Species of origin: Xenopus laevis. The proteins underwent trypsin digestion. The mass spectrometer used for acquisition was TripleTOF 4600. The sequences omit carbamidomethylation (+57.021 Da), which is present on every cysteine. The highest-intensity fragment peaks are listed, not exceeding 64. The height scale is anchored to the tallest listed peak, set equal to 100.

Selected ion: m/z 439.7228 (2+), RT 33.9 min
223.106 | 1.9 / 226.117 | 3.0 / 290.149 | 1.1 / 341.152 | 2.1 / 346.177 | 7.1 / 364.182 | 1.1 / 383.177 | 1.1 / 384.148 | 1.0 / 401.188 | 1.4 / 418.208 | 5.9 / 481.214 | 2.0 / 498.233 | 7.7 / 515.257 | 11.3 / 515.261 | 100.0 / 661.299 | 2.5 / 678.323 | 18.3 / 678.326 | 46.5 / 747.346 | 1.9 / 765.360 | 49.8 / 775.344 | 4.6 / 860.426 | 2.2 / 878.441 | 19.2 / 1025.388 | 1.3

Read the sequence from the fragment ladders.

For precursor m/z 439.7228 and charge 2+: neutral mass 877.431 Da.

y series, read from the C-terminus, beginning at water plus a proton (19.018):
y2 290.149: +271.131 = a gap that could be D + R
y3 418.208: +128.059 = Q
y4 515.257: +97.049 = P
y5 678.323: +163.066 = Y
y6 765.360: +87.037 = S
Gap between the last y ion and the whole peptide (MH+): 113.08 = L/I

Putting the steps together: LSYPQ[gap 271.131]. This is not a full sequence. Each L may be isoleucine.

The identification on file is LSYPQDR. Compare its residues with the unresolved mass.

- DR: calculated 271.128, observed 271.131
Calculated mass 877.429 Da; observed 877.431 Da.

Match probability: 99%
Ion assignments: 290.15 = y2, 418.21 = y3, 515.26 = y4, 678.32 = y5, 765.36 = y6, 383.18 = y6^2, 364.18 = b3, 498.23 = y4-17, 661.30 = y5-17, 747.35 = y6-18, 346.18 = b3-18, 878.44 = parent